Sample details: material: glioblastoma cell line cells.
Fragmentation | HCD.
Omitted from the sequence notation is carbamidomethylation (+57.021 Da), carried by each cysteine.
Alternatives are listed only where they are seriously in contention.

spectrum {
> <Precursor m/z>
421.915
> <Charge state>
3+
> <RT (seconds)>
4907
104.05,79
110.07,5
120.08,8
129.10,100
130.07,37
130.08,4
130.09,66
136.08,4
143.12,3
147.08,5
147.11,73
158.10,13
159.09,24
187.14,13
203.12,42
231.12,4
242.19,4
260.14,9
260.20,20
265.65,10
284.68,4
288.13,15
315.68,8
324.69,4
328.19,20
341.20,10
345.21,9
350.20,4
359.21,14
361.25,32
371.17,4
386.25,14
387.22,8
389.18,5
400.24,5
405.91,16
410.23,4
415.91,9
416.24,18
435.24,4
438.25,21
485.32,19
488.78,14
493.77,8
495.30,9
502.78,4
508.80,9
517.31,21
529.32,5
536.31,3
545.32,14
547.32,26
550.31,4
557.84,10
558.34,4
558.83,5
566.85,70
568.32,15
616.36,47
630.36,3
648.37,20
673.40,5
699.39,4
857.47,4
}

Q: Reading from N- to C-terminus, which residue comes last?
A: It is lysine (K).

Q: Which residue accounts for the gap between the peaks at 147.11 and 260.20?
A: Difference 113.09, in line with leucine or isoleucine (L/I) (residue mass 113.08).

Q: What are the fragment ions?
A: 147.11 = y1; 260.20 = y2; 361.25 = y3; 547.32 = y4; 648.37 = y5; 324.69 = y5(2+); 517.31 = y8(2+); 345.21 = y8(3+); 566.85 = y9(2+); 231.12 = b2; 387.22 = b3; 616.36 = b5; 359.21 = b6(2+); 502.78 = b8(2+); 129.10 = y1-H2O; 130.09 = y1-NH3; 242.19 = y2-H2O; 529.32 = y4-H2O; 265.65 = y4-NH3(2+); 630.36 = y5-H2O; 315.68 = y5-H2O(2+); 508.80 = y8-NH3(2+); 557.84 = y9-H2O(2+); 558.34 = y9-NH3(2+); 350.20 = b6-H2O(2+); 493.77 = b8-H2O(2+); 550.31 = b9-H2O(2+); 203.12 = a2; 415.91 = p-H2O(3+); 416.24 = p-NH3(3+); 260.14 = internal TW-CO; 288.13 = internal TW; 371.17 = internal TWT-H2O; 386.25 = internal RTK; 389.18 = internal TWT; 485.32 = internal VRTK; 104.05 = Imm-M; 159.09 = Imm-W

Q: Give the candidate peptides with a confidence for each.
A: MVRTKTWTLK (high, 99%)